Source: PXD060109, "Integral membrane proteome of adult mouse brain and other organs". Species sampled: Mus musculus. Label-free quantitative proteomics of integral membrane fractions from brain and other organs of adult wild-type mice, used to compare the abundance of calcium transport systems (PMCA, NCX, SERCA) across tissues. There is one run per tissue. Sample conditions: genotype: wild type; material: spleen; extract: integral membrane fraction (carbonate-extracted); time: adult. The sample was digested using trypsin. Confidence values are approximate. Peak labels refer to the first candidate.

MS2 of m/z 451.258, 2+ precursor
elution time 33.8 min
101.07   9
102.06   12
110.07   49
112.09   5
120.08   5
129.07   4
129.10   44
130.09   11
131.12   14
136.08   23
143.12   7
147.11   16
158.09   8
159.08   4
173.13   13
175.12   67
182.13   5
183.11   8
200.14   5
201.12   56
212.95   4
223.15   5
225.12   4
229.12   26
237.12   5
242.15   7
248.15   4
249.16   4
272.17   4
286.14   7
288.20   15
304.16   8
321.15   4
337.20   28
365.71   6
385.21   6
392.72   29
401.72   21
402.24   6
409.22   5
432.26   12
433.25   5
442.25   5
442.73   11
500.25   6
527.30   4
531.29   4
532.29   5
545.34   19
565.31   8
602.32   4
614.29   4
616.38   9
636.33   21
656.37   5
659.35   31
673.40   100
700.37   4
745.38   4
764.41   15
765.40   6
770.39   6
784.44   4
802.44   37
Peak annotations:
* 101.07 = int. GA-CO
* 102.06 = imm E
* 112.09 = imm R-NH3
* 129.07 = int. GA
* 158.09 = y1-NH3
* 175.12 = y1
* 201.12 = a2
* 229.12 = b2
* 242.15 = int. GAL
* 286.14 = b3
* 304.16 = y2
* 337.20 = y6 2+
* 392.72 = y7-H2O 2+
* 401.72 = y7 2+
* 442.25 = parent-H2O 2+
* 545.34 = y4
* 616.38 = y5
* 656.37 = y6-NH3
* 673.40 = y6
* 784.44 = y7-H2O
* 802.44 = y7
Putative IDs:
  VEGALKER (prob. 0.99)
Mods: none
Elemental formula: C38H68N12O13
Matched intensity: 52%
Bonds covered: 6 of 7
Residues whose order the peaks leave open: L5-K6